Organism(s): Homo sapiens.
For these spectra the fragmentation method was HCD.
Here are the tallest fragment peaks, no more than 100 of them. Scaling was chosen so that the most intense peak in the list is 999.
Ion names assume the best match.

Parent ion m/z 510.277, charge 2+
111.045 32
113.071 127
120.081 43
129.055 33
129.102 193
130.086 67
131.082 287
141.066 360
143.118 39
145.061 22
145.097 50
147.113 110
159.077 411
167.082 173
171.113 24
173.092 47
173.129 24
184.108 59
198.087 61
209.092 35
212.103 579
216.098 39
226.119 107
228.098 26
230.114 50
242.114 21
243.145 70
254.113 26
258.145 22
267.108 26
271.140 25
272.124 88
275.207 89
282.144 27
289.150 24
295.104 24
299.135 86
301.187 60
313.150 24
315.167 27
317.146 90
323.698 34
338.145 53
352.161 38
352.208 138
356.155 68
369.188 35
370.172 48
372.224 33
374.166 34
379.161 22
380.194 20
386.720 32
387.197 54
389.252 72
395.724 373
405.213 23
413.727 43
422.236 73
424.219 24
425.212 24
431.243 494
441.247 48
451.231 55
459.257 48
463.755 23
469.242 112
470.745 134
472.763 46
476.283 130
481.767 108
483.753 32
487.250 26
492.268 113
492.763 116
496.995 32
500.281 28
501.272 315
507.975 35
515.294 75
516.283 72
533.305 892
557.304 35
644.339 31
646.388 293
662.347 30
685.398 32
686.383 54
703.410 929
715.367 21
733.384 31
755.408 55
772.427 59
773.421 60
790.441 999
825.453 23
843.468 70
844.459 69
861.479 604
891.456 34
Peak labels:
| m/z | ion |
|---|---|
| 147.113 | y1 |
| 275.207 | y2 |
| 389.252 | y3 |
| 476.283 | y4 |
| 533.305 | y5 |
| 646.388 | y6 |
| 323.698 | y6++ |
| 703.410 | y7 |
| 352.208 | y7++ |
| 790.441 | y8 |
| 395.724 | y8++ |
| 861.479 | y9 |
| 431.243 | y9++ |
| 481.767 | y10++ |
| 159.077 | b2 |
| 230.114 | b3 |
| 317.146 | b4 |
| 374.166 | b5 |
| 487.250 | b6 |
| 129.102 | y1-H2O |
| 130.086 | y1-NH3 |
| 372.224 | y3-NH3 |
| 459.257 | y4-NH3 |
| 515.294 | y5-H2O |
| 516.283 | y5-NH3 |
| 685.398 | y7-H2O |
| 686.383 | y7-NH3 |
| 772.427 | y8-H2O |
| 773.421 | y8-NH3 |
| 386.720 | y8-H2O++ |
| 843.468 | y9-H2O |
| 844.459 | y9-NH3 |
| 422.236 | y9-H2O++ |
| 472.763 | y10-H2O++ |
| 141.066 | b2-H2O |
| 212.103 | b3-H2O |
| 299.135 | b4-H2O |
| 356.155 | b5-H2O |
| 469.242 | b6-H2O |
| 131.082 | a2 |
| 289.150 | a4 |
| 501.272 | p-H2O++ |
| 143.118 | internal GL-CO |
| 145.061 | internal SG |
| 145.097 | internal TA-CO |
| 171.113 | internal GL |
| 173.092 | internal TA |
| 198.087 | internal ASG-H2O |
| 216.098 | internal ASG |
| 243.145 | internal NK |
| 258.145 | internal SGL |
| 315.167 | internal SGLG |
| 387.197 | internal GSNK |
Hits: {"GTASGLGSNKK": "99%"}
Modified residues: none
Intensity explained: 81%
Protein: Ataxin-7-like protein 3 (ATXN7L3, Q14CW9)
Protein positions: 319-329
Organism: Homo sapiens
Observed mass: 1018.539 Da
Stretches of unproven order: none